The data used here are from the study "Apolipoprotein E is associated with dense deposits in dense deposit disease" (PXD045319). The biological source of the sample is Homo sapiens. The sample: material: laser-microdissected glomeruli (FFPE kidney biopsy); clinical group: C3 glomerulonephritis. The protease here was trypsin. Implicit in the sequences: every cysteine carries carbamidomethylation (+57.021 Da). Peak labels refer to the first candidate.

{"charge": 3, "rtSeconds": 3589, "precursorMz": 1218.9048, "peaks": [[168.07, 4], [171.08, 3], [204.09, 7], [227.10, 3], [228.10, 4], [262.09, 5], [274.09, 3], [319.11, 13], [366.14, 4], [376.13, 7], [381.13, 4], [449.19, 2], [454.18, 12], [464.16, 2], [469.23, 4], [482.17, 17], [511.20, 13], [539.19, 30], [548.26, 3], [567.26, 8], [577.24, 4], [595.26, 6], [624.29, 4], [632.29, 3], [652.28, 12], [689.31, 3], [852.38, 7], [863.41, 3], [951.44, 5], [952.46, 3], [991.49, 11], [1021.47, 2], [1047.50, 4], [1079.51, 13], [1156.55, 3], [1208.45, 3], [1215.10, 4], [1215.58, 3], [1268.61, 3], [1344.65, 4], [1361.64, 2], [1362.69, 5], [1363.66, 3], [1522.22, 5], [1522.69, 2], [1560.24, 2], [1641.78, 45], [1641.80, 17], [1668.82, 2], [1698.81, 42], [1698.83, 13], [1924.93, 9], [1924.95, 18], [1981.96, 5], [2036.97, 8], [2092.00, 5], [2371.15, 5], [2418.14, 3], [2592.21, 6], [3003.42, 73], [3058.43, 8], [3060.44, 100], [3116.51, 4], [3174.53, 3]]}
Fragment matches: no assignments
Peptide call: not identified
Measured neutral mass: 3653.693 Da